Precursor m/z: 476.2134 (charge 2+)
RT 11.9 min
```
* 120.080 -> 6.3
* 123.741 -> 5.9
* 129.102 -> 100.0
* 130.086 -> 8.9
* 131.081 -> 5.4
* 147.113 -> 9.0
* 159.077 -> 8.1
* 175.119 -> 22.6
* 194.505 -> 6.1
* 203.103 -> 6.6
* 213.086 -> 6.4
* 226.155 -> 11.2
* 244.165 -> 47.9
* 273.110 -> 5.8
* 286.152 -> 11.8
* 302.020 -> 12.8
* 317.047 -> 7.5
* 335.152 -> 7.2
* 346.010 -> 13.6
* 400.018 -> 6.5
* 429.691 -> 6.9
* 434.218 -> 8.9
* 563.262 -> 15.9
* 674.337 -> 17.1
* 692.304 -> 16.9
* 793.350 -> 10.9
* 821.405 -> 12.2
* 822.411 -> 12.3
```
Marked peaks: y1 at 175.119, y5 at 692.304, y4 at 563.262, y6 at 793.350, y3 at 434.218, b2 at 159.077, y2 at 335.152, a2 at 131.081
Top hit: GTTEEVC(cam)R, probability 99%
Modifications: carbamidomethylation on C7; Calculated mass: 950.4127 Da; Mass error: -0.5 ppm; Backbone bonds with an ion: 6 of 7; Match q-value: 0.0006; Observed mass: 950.412 Da; Stretches of unproven order: G1-T2

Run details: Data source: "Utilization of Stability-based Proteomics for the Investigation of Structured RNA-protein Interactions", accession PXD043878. The material is from Homo sapiens. Conditions of this sample: strain: LNCaP; material: nuclear lysate. Protease used: trypsin. How were the spectra acquired? On Orbitrap Exploris 480, using HCD.